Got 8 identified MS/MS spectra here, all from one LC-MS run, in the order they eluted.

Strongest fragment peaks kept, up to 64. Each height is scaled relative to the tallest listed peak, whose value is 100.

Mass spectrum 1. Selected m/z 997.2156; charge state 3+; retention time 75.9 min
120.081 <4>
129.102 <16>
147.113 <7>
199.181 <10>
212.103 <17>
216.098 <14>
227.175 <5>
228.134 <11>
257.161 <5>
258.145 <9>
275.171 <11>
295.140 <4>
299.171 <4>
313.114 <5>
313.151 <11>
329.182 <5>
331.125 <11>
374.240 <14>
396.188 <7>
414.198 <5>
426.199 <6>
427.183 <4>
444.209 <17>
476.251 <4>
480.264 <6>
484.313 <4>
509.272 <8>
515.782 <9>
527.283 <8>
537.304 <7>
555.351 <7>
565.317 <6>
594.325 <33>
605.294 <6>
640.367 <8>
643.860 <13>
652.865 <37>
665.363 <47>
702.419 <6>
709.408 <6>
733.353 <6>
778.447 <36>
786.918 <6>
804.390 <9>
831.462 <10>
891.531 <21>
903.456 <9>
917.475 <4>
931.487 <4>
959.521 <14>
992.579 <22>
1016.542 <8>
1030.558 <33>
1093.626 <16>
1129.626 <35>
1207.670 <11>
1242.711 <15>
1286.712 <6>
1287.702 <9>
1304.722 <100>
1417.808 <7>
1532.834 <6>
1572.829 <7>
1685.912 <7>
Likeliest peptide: IIKEAFEGAAVINTDLPNTTLIAGYVQK (confidence 0.99)
Fragment ions: 147.11: y1, 275.17: y2, 374.24: y3, 537.30: y4, 594.33: y5, 665.36: y6, 778.45: y7, 891.53: y8, 992.58: y9, 1093.63: y10, 1207.67: y11, 1304.72: y12, 652.87: y12++, 1417.81: y13, 709.41: y13++, 1532.83: y14, 227.18: b2, 484.31: b4, 555.35: b5, 702.42: b6, 831.46: b7, 959.52: b9, 480.26: b9++, 1030.56: b10, 515.78: b10++, 1129.63: b11, 565.32: b11++, 1242.71: b12, 1572.83: b15, 786.92: b15++, 1685.91: b16, 129.10: y1-H2O, 257.16: y2-H2O, 258.15: y2-NH3, 1286.71: y12-H2O, 1287.70: y12-NH3, 643.86: y12-H2O++, 199.18: a2, 212.10: int. PN, 216.10: int. NT, 228.13: int. IN, 295.14: int. PNT-H2O, 299.17: int. GAAV, 313.11: int. NTD-H2O, 313.15: int. PNT, 329.18: int. KEA, 331.13: int. NTD, 414.20: int. PNTT, 444.21: int. INTD, 476.25: int. KEAF, 527.28: int. PNTTL, 640.37: int. PNTTLI, 120.08: F immonium

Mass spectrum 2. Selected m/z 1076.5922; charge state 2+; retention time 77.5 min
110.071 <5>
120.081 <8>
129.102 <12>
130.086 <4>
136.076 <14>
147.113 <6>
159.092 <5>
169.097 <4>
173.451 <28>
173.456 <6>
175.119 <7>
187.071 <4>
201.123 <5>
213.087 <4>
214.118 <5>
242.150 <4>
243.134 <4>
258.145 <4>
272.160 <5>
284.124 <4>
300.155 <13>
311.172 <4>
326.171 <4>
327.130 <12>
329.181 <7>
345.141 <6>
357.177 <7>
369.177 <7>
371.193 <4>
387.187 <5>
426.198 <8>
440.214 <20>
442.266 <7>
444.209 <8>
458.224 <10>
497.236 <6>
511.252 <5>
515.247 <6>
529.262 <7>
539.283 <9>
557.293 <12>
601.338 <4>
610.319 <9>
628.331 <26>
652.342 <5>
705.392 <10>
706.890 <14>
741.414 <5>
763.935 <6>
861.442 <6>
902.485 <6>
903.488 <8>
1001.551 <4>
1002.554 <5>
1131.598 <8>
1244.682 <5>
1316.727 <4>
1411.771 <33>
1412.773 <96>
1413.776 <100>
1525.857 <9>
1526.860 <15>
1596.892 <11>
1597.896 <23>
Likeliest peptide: DAISAVALPAIEVHISNIYR (confidence 0.99)
Fragment ions: 175.12: y1, 652.34: y5, 902.49: y7, 1001.55: y8, 1411.77: y12, 187.07: b2, 300.16: b3, 387.19: b4, 458.22: b5, 557.29: b6, 628.33: b7, 741.41: b8, 369.18: b4-H2O, 440.21: b5-H2O, 539.28: b6-H2O, 610.32: b7-H2O, 272.16: a3, 242.15: int. AVA, 258.15: int. SAV, 329.18: int. SAVA, 110.07: H immonium, 136.08: Y immonium

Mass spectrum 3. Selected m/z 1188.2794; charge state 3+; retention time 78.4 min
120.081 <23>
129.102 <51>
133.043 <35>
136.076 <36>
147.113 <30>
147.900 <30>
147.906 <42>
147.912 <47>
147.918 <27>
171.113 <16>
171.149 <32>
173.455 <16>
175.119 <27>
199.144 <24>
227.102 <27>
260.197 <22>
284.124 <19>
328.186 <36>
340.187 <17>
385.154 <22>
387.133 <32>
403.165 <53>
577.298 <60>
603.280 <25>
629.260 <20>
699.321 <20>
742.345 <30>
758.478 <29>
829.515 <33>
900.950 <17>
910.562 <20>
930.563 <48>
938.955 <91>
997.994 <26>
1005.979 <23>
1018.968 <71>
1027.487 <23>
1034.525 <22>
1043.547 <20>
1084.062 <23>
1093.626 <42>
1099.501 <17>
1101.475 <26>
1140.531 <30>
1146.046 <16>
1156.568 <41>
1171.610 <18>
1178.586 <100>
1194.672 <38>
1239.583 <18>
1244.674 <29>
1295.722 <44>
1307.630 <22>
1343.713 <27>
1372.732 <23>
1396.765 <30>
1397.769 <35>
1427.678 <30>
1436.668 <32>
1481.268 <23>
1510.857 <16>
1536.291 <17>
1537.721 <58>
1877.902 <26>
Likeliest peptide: VVEM[Oxidation]QSEGGAAGTVHGSLQAGALTTTYTASQGLLLK (confidence 0.90)
Fragment ions: 147.11: y1, 260.20: y2, 758.48: y7, 829.52: y8, 930.56: y9, 1093.63: y10, 1194.67: y11, 1295.72: y12, 1396.77: y13, 1244.67: y25++, 1372.73: y29++, 199.14: b2, 328.19: b3, 603.28: b5, 1027.49: b22++, 129.10: y1-H2O, 1536.29: y32-NH3++, 1018.97: b22-NH3++, 171.15: a2, 136.08: Y immonium, 1397.77: y13 isotope

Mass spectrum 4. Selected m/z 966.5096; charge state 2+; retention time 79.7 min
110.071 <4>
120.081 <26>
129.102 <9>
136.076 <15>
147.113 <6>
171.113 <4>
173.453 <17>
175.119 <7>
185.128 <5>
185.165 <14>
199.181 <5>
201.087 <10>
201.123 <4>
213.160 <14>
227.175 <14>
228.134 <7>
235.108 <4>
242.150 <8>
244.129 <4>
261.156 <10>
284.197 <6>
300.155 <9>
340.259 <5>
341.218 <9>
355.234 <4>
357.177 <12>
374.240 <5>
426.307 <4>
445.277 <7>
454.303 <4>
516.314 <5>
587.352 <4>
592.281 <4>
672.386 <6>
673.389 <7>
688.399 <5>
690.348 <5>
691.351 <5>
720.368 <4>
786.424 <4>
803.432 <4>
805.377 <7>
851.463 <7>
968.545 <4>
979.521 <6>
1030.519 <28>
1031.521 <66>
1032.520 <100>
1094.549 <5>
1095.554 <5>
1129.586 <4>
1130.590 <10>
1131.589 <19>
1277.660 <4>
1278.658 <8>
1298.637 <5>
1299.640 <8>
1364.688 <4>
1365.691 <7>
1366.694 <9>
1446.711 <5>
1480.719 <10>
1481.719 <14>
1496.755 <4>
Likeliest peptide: LVAGLDSFVPC[Carbamidomethyl]TPLGVMR (confidence 0.90)
Fragment ions: 175.12: y1, 672.39: y6, 1030.52: y9, 1129.59: y10, 213.16: b2, 284.20: b3, 341.22: b4, 454.30: b5, 803.43: b8, 185.17: a2, 426.31: a5, 120.08: F immonium
Likely also present: EAVFYGTGTTAGSNVFGFDGAYTAAAINK (3+, m/z 967.47): 147.11: y1, 201.09: b2, 261.16: y2, 300.16: b3, 374.24: y3, 445.28: y4, 516.31: y5, 587.35: y6, 688.40: y7, 851.46: y8, 979.52: y10, 1094.55: y11, 1298.64: y13

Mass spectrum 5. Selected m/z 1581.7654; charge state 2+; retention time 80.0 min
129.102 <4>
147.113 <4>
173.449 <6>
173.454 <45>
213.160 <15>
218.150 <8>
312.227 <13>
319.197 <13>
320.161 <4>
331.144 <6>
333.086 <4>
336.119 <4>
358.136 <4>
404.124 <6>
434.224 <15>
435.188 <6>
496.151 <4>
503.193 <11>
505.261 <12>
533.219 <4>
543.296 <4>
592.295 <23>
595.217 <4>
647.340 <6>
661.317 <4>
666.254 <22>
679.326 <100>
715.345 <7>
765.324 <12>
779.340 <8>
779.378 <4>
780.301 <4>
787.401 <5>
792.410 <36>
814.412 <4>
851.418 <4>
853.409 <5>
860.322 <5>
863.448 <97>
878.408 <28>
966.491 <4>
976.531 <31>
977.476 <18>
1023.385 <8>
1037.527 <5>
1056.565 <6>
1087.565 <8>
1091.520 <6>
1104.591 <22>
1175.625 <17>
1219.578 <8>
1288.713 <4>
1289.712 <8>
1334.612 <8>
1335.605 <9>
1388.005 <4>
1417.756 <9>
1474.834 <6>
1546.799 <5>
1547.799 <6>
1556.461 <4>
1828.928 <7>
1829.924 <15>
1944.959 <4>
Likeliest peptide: VLVYGDC[Carbamidomethyl]AVNQDPNAEELAQIAISSADTAK (confidence 0.99)
Fragment ions: 147.11: y1, 218.15: y2, 319.20: y3, 434.22: y4, 505.26: y5, 592.30: y6, 679.33: y7, 792.41: y8, 863.45: y9, 976.53: y10, 1104.59: y11, 1175.63: y12, 1288.71: y13, 1417.76: y14, 1546.80: y15, 1828.93: y18, 213.16: b2, 312.23: b3, 647.34: b6, 878.41: b8, 977.48: b9, 1091.52: b10, 1219.58: b11, 1334.61: b12, 129.10: y1-H2O, 661.32: y7-H2O, 1087.57: y11-NH3, 320.16: int. VYG, 331.14: int. C[Carbamidomethyl]AV, 333.09: int. GDC[Carbamidomethyl], 336.12: int. YGD, 358.14: int. NQD, 404.12: int. GDC[Carbamidomethyl]A, 435.19: int. VYGD, 496.15: int. YGDC[Carbamidomethyl], 1335.61: b12 isotope, 1547.80: y15 isotope, 1829.92: y18 isotope

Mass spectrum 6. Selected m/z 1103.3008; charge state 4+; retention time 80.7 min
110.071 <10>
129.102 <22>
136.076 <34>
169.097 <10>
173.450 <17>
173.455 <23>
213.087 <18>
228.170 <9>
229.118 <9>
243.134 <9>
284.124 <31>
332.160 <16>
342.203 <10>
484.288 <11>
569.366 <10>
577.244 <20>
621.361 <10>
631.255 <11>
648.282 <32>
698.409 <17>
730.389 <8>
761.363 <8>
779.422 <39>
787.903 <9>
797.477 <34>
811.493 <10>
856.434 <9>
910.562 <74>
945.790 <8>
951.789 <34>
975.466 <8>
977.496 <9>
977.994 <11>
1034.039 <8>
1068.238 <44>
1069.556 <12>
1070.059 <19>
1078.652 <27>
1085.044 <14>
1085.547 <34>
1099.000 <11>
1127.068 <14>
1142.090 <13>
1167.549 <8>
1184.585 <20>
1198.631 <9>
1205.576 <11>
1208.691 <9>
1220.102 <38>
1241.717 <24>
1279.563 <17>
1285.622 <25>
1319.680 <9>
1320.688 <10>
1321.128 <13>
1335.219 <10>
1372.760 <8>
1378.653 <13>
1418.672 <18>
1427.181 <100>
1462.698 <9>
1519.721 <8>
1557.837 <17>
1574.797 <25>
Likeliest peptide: VKVELEVLPAYMNAPDAMADDAIEIHPGTPNVYFTNHISK (confidence 0.99)
Fragment ions: 484.29: y4, 1319.68: y11, 1574.80: y14, 787.90: y14++, 856.43: y15++, 977.50: y17++, 1034.04: y18++, 1069.56: y19++, 1127.07: y20++, 1184.59: y21++, 1220.10: y22++, 1285.62: y23++, 1378.65: y25++, 1427.18: y26++, 951.79: y26+++, 1462.70: y27++, 975.47: y27+++, 1519.72: y28++, 1167.55: y32+++, 228.17: b2, 569.37: b5, 698.41: b6, 797.48: b7, 910.56: b8, 1078.65: b10, 1241.72: b11, 621.36: b11++, 1372.76: b12, 1557.84: b14, 779.42: b14++, 129.10: y1-H2O, 977.99: b18-NH3++, 169.10: int. PA, 213.09: int. PD, 229.12: int. VE, 243.13: int. EL, 284.12: int. APD, 332.16: int. PAY, 342.20: int. VEL, 577.24: int. PAYMN, 648.28: int. PAYMNA, 110.07: H immonium, 136.08: Y immonium, 1070.06: y19++ isotope, 1320.69: y11 isotope

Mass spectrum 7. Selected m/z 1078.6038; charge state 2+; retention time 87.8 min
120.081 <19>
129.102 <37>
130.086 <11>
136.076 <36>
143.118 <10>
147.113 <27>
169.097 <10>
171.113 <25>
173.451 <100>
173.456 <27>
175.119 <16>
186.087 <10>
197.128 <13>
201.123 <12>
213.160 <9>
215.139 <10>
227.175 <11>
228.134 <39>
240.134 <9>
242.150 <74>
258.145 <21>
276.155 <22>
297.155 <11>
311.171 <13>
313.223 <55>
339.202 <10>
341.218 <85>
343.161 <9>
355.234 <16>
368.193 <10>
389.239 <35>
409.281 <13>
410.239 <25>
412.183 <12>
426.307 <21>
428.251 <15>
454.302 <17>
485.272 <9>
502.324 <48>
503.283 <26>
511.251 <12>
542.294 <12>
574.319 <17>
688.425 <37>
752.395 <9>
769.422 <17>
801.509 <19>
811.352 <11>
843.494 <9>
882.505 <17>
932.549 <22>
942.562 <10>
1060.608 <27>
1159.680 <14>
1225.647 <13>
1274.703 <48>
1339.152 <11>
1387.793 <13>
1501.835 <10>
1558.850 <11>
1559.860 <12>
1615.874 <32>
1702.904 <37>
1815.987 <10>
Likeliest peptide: IGAVLSGGNIDVQMLSVIIEK (confidence 0.99)
Fragment ions: 147.11: y1, 276.16: y2, 389.24: y3, 502.32: y4, 688.43: y6, 801.51: y7, 932.55: y8, 1060.61: y9, 1159.68: y10, 1274.70: y11, 1387.79: y12, 1501.84: y13, 1558.85: y14, 1615.87: y15, 1702.90: y16, 1815.99: y17, 171.11: b2, 242.15: b3, 341.22: b4, 454.30: b5, 769.42: b9, 882.51: b10, 129.10: y1-H2O, 130.09: y1-NH3, 258.15: y2-H2O, 752.40: b9-NH3, 143.12: a2, 313.22: a4, 426.31: a5, 201.12: int. LS, 213.16: int. VL, 227.18: int. II, 228.13: int. NI, 343.16: int. NID, 1559.86: y14 isotope

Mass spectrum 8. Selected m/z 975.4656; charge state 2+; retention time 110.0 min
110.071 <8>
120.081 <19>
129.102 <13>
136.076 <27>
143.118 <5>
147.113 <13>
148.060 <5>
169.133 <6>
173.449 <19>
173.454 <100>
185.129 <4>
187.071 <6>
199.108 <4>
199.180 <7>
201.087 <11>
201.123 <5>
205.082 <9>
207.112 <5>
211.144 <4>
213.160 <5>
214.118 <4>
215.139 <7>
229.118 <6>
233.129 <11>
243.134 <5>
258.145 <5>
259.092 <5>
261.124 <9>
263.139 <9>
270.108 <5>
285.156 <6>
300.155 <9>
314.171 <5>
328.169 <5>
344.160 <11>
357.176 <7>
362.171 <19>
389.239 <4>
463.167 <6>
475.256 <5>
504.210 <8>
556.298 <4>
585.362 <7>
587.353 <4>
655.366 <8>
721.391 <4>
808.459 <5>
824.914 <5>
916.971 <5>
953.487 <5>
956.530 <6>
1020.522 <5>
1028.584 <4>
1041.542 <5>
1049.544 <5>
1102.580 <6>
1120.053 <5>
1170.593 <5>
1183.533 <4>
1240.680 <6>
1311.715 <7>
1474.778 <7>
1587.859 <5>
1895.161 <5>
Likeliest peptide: ELIAEVVSEAEFAVEEGE (confidence 0.90)
Fragment ions: 148.06: y1, 205.08: y2, 463.17: y4, 243.13: b2, 556.30: b5, 655.37: b6, 1041.54: b10, 1170.59: b11, 187.07: y2-H2O, 215.14: a2, 120.08: F immonium

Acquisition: The study covers Sulfurospirillum multivorans and Sulfurospirillum cavolei NBRC 109482. Conditions of this sample: material: cells; extract: crude extract, short SDS gel cleanup. The proteins had been digested by trypsin. Acquired on Orbitrap Fusion with HCD.